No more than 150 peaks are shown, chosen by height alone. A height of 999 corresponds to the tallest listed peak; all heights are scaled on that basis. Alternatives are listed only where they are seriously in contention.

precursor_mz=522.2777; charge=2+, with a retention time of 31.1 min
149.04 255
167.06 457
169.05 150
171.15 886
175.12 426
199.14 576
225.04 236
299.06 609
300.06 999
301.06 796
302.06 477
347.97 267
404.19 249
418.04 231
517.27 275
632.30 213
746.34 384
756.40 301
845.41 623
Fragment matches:
y1	175.12
y4	404.19
y5	517.27
y6	632.30
y7	746.34
y8	845.41
b2	199.14
a2	171.15
Peptide call: VVVNDLGGDR (prob. 99%)
Modifications: none
Molecular formula: C43H74N14O16
Monoisotopic mass: 1042.5407 Da
Mass error: +0.1 ppm
Bond coverage: 6 of 9
Protein: SCP2 domain-containing protein (dhs-28, Q21481)
Position in protein: 34-43
Species: Caenorhabditis elegans

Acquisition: Species in the dataset: Caenorhabditis elegans and Homo sapiens. Experimental condition: material: whole worms; genotype: HA::PAQR-2 (endogenous tag); extract: anti-HA immunoprecipitate; method: Q Exactive HF, HCD. The peptides come from proteins digested with trypsin. Method used for fragmentation: HCD.